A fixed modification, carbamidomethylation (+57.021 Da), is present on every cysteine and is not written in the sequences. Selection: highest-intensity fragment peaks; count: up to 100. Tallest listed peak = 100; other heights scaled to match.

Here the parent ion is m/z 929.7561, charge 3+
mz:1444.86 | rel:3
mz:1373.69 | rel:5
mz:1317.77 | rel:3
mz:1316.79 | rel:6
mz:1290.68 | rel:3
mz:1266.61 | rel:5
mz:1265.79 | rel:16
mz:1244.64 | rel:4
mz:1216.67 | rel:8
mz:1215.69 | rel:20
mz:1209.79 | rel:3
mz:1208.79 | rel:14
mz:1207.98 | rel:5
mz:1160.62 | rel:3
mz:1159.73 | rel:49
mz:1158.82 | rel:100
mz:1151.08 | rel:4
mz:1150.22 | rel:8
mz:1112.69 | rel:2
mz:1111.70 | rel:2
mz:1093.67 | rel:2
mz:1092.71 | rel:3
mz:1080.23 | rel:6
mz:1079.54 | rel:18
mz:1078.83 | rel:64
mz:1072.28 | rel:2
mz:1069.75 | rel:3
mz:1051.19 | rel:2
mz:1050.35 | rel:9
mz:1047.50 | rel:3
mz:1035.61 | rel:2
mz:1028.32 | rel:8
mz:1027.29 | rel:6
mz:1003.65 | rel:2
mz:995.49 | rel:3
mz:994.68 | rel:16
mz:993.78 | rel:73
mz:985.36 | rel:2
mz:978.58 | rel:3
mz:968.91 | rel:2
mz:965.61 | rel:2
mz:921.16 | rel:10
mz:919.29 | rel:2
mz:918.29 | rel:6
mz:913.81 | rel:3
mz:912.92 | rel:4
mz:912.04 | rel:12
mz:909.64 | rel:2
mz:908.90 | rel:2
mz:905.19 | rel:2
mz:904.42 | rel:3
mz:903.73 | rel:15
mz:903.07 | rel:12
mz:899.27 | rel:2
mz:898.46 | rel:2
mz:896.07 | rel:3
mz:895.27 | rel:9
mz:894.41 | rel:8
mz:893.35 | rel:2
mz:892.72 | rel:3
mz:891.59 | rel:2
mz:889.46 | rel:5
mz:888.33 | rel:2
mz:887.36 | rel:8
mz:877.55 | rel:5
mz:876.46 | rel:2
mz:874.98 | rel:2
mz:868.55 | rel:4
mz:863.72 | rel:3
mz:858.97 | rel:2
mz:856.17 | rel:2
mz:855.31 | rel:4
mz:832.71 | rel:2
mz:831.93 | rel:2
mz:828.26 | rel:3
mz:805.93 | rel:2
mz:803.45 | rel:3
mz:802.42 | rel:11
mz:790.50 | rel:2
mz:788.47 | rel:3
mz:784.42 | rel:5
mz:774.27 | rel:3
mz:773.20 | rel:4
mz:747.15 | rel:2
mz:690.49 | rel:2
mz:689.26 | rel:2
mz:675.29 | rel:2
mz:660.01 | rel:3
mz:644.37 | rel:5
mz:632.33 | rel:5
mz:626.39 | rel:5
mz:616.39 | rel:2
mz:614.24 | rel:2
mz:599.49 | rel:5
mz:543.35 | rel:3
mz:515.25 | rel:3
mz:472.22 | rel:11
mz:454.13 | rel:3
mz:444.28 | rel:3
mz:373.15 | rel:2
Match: GAEDVCGIYNYNIILSNTDFDHEK, 99%
PTMs: only the fixed ones
Formula: C121H179N31O43S
Precursor error: -1.0 ppm
Intensity explained: 47%
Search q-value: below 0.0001
Ions assigned:
m/z 1158.82: y19²⁺
m/z 993.78: y16²⁺
m/z 1078.83: y18²⁺
m/z 1079.54: b10
m/z 1265.79: y21²⁺
m/z 912.04: y15²⁺
m/z 903.07: y15-H2O²⁺
m/z 802.42: b8
m/z 472.22: b5
m/z 1050.35: y17²⁺
m/z 632.33: b6
m/z 784.42: b8-H2O
m/z 803.45: b8 M+1
m/z 614.24: b6-H2O
m/z 689.26: b7
m/z 891.59: y7
m/z 790.50: y6
m/z 675.29: y5

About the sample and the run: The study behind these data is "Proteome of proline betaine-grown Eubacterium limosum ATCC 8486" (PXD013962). Derived from Eubacterium limosum. Experimental condition: strain: ATCC 8486; material: cells; medium: defined medium with 50 mM proline betaine; treatment: growth substrate proline betaine. For digestion, trypsin was used. Instrument | Orbitrap Fusion. MS2 resolution: low (0.5 m/z tolerance).